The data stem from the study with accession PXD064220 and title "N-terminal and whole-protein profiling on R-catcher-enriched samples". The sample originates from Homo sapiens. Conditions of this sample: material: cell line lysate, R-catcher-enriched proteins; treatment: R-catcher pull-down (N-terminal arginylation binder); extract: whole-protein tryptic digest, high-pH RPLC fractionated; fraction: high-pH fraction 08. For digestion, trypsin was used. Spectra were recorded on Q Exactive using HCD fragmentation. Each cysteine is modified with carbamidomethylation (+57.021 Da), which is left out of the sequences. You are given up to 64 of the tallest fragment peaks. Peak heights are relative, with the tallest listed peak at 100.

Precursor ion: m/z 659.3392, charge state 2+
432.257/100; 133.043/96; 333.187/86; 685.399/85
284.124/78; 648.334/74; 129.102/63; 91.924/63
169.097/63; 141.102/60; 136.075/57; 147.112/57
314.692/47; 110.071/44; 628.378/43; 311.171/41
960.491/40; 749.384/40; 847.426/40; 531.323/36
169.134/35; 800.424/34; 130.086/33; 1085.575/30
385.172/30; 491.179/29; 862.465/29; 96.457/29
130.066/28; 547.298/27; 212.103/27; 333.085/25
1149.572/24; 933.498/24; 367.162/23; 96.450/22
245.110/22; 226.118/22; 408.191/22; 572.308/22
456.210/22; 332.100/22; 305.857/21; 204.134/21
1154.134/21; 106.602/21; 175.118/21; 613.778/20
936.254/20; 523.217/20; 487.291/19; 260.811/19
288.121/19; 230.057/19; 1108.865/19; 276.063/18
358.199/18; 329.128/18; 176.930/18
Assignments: 284.124 (b(3)) | 129.102 (y(1)-H2O) | 169.097 (b(2)) | 141.102 (a(2)) | 147.112 (y(1)) | 749.384 (y(6)) | 130.086 (y(1)-NH3) | 1085.575 (y(10)-CH4SO) | 385.172 (b(4)) | 862.465 (y(7)) | 1149.572 (y(10)) | 933.498 (y(8)) | 367.162 (b(4)-H2O) | 408.191 (y(3)) | 456.210 (b(5)) | 523.217 (y(4)) | 288.121 (internal ADT)
Best match: PADTALLLDNM[Oxidation]K
Conf.: 99%
PTMs: oxidation on M11; Calculated monoisotopic mass: 1316.6646 Da; Intensity explained: 30%; Bonds covered: 8 of 11; Organism: Homo sapiens; Termini: one end was not made by the enzyme